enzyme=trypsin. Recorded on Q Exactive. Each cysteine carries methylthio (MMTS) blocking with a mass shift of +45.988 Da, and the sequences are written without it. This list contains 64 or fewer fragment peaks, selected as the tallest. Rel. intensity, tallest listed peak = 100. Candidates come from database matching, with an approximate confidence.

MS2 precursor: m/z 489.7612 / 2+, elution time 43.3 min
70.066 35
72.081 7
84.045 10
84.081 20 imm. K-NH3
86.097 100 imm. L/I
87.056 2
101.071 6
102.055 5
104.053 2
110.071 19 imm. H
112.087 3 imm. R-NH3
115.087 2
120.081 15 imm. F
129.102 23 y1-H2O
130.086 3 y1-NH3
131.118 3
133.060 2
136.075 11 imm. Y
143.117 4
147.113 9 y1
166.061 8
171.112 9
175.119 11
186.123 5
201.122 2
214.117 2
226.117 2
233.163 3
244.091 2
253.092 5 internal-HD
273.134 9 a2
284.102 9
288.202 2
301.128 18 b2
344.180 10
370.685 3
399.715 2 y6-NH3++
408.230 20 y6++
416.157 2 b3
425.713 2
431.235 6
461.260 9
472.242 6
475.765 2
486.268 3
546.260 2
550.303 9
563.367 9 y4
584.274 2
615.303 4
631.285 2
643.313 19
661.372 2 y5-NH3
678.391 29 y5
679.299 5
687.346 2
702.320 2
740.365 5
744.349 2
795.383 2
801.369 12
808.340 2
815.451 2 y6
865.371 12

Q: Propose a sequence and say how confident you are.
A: YHDFLRK - probable

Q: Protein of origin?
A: Large ribosomal subunit protein uL13A (RPL16A, P26784), residues 54 to 60 (other genes whose proteins hold it: 1).